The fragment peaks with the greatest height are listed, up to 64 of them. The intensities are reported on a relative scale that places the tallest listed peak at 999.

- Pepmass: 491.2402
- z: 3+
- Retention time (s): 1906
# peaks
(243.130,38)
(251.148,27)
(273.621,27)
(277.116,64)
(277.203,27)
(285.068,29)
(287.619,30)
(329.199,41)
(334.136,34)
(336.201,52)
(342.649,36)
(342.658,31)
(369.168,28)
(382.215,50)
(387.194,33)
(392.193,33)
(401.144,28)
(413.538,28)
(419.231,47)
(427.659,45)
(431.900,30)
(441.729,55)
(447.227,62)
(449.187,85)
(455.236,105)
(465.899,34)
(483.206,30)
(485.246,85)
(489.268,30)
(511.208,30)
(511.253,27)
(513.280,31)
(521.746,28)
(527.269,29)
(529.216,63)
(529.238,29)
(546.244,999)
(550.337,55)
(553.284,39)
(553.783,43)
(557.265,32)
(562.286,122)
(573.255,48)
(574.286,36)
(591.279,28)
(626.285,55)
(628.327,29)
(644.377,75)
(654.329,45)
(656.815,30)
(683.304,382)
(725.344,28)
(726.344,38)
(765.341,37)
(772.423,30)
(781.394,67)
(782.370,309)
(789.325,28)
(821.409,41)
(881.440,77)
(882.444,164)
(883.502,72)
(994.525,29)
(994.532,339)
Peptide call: GSGFELVVHPC(cam)NR
P(correct): 0.99
Also possible: none close
Formula: C63H98N20O19S; Calculated mass: 1470.7038 Da; Mass error: -3.4 ppm; Share of listed intensity explained: 52%; Cleavages seen: 7 of 12; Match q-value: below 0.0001; Precursor neutral mass: 1470.699 Da; Residues the ladder does not order: G1-F4, C11-R13
Peaks accounted for: 449.19: y3, 546.24: y4, 273.62: y4++, 683.30: y5, 782.37: y6, 881.44: y7, 994.53: y8, 562.29: y9++, 591.28: b6, 529.22: y4-NH3, 765.34: y6-NH3, 553.28: y9-H2O++, 553.78: y9-NH3++, 485.25: prec-H2O+++, 277.12: FE internal, 336.20: VVH internal, 489.27: FELV internal

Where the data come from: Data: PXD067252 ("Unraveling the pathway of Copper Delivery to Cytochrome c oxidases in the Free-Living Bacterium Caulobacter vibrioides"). Source organism: Caulobacter vibrioides NA1000. Cleavage enzyme: trypsin. Tandem mass spectra were obtained on timsTOF Pro.